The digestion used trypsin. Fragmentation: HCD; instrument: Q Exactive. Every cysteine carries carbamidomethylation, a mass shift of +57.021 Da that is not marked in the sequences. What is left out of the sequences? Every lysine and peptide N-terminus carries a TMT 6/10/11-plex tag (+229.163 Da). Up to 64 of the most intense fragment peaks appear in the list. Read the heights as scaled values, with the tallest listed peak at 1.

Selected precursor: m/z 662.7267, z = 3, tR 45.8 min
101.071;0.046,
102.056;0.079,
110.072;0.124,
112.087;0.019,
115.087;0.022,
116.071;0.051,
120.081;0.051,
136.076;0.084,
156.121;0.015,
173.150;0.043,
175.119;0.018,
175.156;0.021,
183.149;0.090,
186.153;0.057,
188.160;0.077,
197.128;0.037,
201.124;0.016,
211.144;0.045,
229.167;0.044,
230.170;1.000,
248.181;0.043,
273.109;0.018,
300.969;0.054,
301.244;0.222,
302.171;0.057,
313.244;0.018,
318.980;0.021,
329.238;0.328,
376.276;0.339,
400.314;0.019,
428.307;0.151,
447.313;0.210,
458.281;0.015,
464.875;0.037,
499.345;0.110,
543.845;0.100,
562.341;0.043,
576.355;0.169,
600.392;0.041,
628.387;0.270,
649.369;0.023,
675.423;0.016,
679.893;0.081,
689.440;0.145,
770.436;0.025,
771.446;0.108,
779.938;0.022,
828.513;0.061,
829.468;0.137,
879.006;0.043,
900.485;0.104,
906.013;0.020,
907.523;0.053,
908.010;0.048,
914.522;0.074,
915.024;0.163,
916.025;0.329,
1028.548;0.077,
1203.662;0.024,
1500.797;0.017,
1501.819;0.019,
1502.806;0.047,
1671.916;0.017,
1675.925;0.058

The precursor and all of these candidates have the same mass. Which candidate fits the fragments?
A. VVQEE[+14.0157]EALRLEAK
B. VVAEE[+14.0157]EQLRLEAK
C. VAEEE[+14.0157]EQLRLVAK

Answer: B
Compare the matched b and y ions: 11 for A, 17 for B and 5 for C.

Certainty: 85%
Labelled peaks: 101.071 is immonium Q, 102.056 is immonium E, 112.087 is immonium R-NH3, 230.170 is cleaved tag, 273.109 is internal EE[+14.0157], 301.244 is a1, 329.238 is b1, 376.276 is y1, 400.314 is a2, 428.307 is b2, 447.313 is y2, 499.345 is b3, 543.845 is y7++, 576.355 is y3, 600.392 is a4, 628.387 is b4, 649.369 is b9++, 679.893 is y9++, 689.440 is y4, 770.436 is b11++, 771.446 is b5, 779.938 is y11++, 828.513 is y5-NH3, 829.468 is y12++, 900.485 is b6, 1028.548 is b7